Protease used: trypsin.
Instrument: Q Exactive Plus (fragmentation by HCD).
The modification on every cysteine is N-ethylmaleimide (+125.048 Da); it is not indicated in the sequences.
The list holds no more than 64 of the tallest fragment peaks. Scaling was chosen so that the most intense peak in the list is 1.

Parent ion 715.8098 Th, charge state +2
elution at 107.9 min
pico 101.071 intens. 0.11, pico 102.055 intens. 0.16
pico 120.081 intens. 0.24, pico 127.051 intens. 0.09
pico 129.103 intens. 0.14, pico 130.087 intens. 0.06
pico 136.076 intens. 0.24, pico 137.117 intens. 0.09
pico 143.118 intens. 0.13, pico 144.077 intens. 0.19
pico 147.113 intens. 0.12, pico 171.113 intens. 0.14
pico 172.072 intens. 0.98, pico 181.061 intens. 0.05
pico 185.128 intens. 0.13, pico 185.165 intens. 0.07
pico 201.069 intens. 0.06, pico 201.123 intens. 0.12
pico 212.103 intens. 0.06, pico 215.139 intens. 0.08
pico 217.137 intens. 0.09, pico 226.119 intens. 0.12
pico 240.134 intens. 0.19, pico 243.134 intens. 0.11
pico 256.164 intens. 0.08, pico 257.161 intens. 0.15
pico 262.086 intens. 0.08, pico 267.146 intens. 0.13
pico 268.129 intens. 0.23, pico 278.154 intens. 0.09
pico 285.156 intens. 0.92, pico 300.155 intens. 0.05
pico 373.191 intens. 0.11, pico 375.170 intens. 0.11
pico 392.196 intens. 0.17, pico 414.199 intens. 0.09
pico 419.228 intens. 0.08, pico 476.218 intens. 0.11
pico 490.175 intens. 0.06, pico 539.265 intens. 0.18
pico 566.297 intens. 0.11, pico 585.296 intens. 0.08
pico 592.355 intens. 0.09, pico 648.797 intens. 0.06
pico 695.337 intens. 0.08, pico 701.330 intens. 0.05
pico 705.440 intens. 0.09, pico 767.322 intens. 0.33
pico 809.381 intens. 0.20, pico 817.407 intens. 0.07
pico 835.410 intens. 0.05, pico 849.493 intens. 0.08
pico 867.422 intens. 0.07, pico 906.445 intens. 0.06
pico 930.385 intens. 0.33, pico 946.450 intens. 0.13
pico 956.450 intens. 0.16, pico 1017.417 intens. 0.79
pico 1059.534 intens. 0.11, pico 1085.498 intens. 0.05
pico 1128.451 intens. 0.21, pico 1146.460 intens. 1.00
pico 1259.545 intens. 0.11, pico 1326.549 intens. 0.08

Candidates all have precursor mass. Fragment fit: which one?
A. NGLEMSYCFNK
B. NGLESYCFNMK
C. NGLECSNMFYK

B, which is NGLESYCFNMK.

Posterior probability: 99%
What each peak is: 102.055 = imm(E), 120.081 = imm(F), 129.103 = y1-H2O, 130.087 = y1-NH3, 136.076 = imm(Y), 143.118 = internal GL-CO, 144.077 = a2, 147.113 = y1, 171.113 = internal GL, 172.072 = b2, 215.139 = internal LE-CO, 243.134 = internal LE, 257.161 = a3, 267.146 = b3-H2O, 268.129 = b3-NH3, 278.154 = y2, 285.156 = b3, 300.155 = internal GLE, 375.170 = y3-NH3, 392.196 = y3, 414.199 = b4, 490.175 = internal CFN, 539.265 = y4, 767.322 = y5, 930.385 = y6, 1017.417 = y7, 1128.451 = y8-H2O, 1146.460 = y8, 1259.545 = y9